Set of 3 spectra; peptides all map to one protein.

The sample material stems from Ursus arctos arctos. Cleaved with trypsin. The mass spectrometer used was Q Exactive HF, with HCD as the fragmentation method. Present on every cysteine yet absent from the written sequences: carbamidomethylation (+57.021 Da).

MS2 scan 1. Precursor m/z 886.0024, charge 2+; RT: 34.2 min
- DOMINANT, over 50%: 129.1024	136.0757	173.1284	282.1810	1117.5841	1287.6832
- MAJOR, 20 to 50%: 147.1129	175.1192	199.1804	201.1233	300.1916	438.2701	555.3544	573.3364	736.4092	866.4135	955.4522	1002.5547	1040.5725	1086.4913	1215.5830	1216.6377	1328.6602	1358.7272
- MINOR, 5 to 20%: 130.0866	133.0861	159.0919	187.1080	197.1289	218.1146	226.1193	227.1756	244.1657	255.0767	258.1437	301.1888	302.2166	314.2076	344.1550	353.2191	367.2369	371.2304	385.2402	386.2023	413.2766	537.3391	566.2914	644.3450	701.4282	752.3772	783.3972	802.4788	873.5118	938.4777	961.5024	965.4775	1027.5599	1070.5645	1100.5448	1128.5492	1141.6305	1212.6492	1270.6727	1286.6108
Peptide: VSLLAAVDEATKKLNAQ, near certain, 99%
Annotation: b3-H2O at 282.1810, y10 at 1117.5841, y12 at 1287.6832, y11 at 1216.6377, y13 at 1358.7272, b3 at 300.1916, y5 at 573.3364, b6 at 555.3544, y9 at 1002.5547, y14(2+) at 736.4092, int SLL at 314.2076, b6-H2O at 537.3391, y8 at 873.5118, b11 at 1070.5645, y6 at 701.4282, y10-NH3 at 1100.5448, int ATK at 301.1888, y12(2+) at 644.3450, y12-NH3 at 1270.6727, b2 at 187.1080, b4 at 413.2766, y7 at 802.4788, y2 at 218.1146

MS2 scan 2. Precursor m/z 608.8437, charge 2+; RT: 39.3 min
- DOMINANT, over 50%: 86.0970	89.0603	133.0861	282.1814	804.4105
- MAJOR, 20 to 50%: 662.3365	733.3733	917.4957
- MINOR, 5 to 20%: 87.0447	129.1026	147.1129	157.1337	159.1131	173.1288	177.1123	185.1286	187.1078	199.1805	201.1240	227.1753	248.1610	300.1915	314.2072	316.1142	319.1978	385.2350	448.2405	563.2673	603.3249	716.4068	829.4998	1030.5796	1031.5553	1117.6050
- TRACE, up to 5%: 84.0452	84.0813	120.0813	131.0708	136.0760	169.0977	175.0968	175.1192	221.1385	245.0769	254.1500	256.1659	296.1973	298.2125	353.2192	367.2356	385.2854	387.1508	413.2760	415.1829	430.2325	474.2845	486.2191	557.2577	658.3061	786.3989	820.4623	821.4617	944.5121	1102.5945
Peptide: VSLLAAVDEATK, near certain, 99%
Annotation: immonium L/I at 86.0970, y8 at 804.4105, b3-H2O at 282.1814, y7 at 733.3733, y9 at 917.4957, y6 at 662.3365, b2 at 187.1078, y5 at 563.2673, b3 at 300.1915, int LL-CO at 199.1805, y4 at 448.2405, int LA-CO at 157.1337, int LA at 185.1286, y3 at 319.1978, int SLL at 314.2072, a2 at 159.1131, int LL at 227.1753, y10 at 1030.5796, y2 at 248.1610, int SL at 201.1240, y11 at 1117.6050, y1-H2O at 129.1026, int DEA at 316.1142, int SL-CO at 173.1288, y1 at 147.1129, b2-H2O at 169.0977, immonium K-NH3 at 84.0813, int SLL-H2O at 296.1973, y4-H2O at 430.2325, y8-H2O at 786.3989, int AVDE at 415.1829, int DE at 245.0769, b4 at 413.2760, int LAA at 256.1659, immonium E-H2O at 84.0452, int LLA at 298.2125

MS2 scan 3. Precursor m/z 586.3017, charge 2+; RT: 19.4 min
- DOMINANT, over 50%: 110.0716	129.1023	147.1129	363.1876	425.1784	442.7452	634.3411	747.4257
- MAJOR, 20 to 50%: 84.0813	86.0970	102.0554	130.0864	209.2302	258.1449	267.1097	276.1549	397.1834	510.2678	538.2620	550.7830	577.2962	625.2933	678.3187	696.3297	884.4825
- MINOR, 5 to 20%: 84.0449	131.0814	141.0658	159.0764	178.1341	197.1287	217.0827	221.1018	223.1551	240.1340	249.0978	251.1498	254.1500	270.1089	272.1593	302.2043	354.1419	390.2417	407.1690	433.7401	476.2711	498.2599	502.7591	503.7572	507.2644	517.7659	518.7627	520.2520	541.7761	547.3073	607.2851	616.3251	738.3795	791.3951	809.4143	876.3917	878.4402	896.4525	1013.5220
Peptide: ASEHLSALSEK, near certain, 99%
Annotation: y6 at 634.3411, y7 at 747.4257, y8(2+) at 442.7452, immonium H at 110.0716, y1 at 147.1129, y1-H2O at 129.1023, y3 at 363.1876, b4 at 425.1784, immonium K-NH3 at 84.0813, y1-NH3 at 130.0864, b5 at 538.2620, immonium E at 102.0554, y8 at 884.4825, immonium L/I at 86.0970, y2-H2O at 258.1449, a4 at 397.1834, y10(2+) at 550.7830, b7 at 696.3297, prec-H2O(2+) at 577.2962, a5 at 510.2678, b7-H2O at 678.3187, b6 at 625.2933, y2 at 276.1549, int EH at 267.1097, b8 at 809.4143, y5 at 547.3073, y4 at 476.2711, int HL at 251.1498, immonium E-H2O at 84.0449, b2 at 159.0764, int EH-H2O at 249.0978, b2-H2O at 141.0658, y9-H2O(2+) at 498.2599, b9-H2O at 878.4402, b4-H2O at 407.1690, y9(2+) at 507.2644, b9 at 896.4525, b3-H2O at 270.1089, int SE at 217.0827, b6-H2O at 607.2851, b5-H2O at 520.2520, int SEH at 354.1419, int HL-CO at 223.1551, int LSA at 272.1593, a2 at 131.0814, y9 at 1013.5220, y8-H2O(2+) at 433.7401, y6-H2O at 616.3251, y10-H2O(2+) at 541.7761, int LSA-H2O at 254.1500

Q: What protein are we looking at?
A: Apolipoprotein A-I (APOA1, A0A452S0P0, Ursus americanus).

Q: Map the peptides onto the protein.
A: ASEHLSALSEK (219-229), VSLLAAVDEATK (250-261), VSLLAAVDEATKKLNAQ (250-266).

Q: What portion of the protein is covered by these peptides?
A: 28 of 266 residues, which is 11%.